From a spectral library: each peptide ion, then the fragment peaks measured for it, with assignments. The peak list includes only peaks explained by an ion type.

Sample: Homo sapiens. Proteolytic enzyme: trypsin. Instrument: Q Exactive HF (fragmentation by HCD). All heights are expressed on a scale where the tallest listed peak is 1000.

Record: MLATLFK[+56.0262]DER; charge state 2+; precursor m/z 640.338
102.055|27 "E immonium"
104.053|226 "M immonium"
120.081|169 "F immonium"
145.097|50 "int(AT-CO)"
157.134|53 "int(LA-CO)"
173.093|63 "int(AT)"
175.119|177 "y1+"
185.129|39 "int(LA)"
187.144|60 "int(TL-CO)"
215.140|35 "int(TL)"
217.137|1000 "a2+"
245.132|429 "b2+"
268.167|101 "int(LAT-H2O)"
286.178|40 "int(LAT)"
304.162|315 "y2+"
316.169|149 "b3+"
399.206|93 "b4-H2O+"
417.219|44 "b4+"
419.187|73 "y3+"
432.237|25 "y6++"
509.269|35 "y8-H2O++"
512.296|25 "b5-H2O+"
603.310|147 "y4+"
733.358|29 "y5-NH3+"
750.379|557 "y5+"
863.463|297 "y6+"
946.506|22 "y7-H2O+"
964.512|465 "y7+"
1017.533|76 "y8-H2O+"
1035.547|847 "y8+"
1148.625|93 "y9+"
Certainty: good, 90%